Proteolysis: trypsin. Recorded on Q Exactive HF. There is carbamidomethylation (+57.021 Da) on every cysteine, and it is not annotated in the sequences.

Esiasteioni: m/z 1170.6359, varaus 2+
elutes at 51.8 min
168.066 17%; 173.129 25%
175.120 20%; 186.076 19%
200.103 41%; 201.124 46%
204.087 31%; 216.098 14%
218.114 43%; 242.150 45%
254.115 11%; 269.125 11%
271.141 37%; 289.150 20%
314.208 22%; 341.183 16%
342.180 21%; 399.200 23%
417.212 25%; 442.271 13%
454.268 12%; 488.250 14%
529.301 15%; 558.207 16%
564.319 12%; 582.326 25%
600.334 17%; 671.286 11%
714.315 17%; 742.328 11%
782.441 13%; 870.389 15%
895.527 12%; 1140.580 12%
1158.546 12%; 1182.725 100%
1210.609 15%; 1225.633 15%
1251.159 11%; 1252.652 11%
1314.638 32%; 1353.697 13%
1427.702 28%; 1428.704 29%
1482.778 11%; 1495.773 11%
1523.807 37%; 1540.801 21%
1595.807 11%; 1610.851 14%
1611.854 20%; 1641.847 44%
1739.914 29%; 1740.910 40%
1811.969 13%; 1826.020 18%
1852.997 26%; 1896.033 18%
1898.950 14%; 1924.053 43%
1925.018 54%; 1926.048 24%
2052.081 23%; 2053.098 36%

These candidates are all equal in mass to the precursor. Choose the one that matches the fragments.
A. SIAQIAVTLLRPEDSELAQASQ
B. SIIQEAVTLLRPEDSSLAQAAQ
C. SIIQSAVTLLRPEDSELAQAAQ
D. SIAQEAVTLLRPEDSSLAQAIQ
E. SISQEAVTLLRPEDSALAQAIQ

C, which is SIIQSAVTLLRPEDSELAQAAQ.

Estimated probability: 99%
Matched peaks:
y2 218.11
y3 289.15
y4 417.21
y5 488.25
y11 1158.55
y12 1314.64
y13 1427.70
y14 1540.80
y15 1641.85
y16 1740.91
y17 1811.97
y18 1898.95
b2 201.12
b3 314.21
b4 442.27
b5 529.30
b6 600.33
b11 1182.73
b15 1610.85
b16 1739.91
b17 1853.00
b18 1924.05
b19 2052.08
y2-H2O 200.10
y3-H2O 271.14
y4-H2O 399.20
b6-H2O 582.33
b8-H2O 782.44
b9-H2O 895.53
a2 173.13
internal-QS 216.10
internal-IQ 242.15
internal-AQAA 342.18
internal-PEDSE 558.21
internal-PEDSEL 671.29
y13 M+1 1428.70
b15 M+1 1611.85
b19 M+1 2053.10